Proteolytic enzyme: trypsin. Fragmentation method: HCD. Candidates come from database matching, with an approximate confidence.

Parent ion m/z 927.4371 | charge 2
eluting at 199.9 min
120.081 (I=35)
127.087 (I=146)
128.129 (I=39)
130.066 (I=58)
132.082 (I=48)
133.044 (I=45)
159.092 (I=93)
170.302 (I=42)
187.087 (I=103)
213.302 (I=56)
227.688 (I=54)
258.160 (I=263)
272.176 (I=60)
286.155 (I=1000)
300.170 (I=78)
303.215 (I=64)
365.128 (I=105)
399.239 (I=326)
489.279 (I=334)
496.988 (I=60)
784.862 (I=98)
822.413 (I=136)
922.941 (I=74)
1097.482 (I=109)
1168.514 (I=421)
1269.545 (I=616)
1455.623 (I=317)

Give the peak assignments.
* 303.215 = y2
* 489.279 = y4
* 822.413 = y7
* 1097.482 = y9
* 1168.514 = y10
* 1269.545 = y11
* 1455.623 = y12
* 784.862 = y13^2+
* 286.155 = b2
* 399.239 = b3
* 258.160 = a2
* 272.176 = internal WL-CO
* 300.170 = internal WL
* 120.081 = Imm-F
* 133.044 = Imm-C(cam)
* 159.092 = Imm-W

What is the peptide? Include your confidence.
VWLWTAC(cam)DFADGERK, 99%

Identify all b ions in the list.
b2 and b3.

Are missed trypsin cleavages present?
It contains 1, located after R14.

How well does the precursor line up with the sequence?
Since the calculated m/z is 927.4356, the error works out to +1.6 ppm.

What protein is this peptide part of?
E3 SUMO-protein ligase RanBP2 (RANBP2, P49792), residues 2401 to 2415.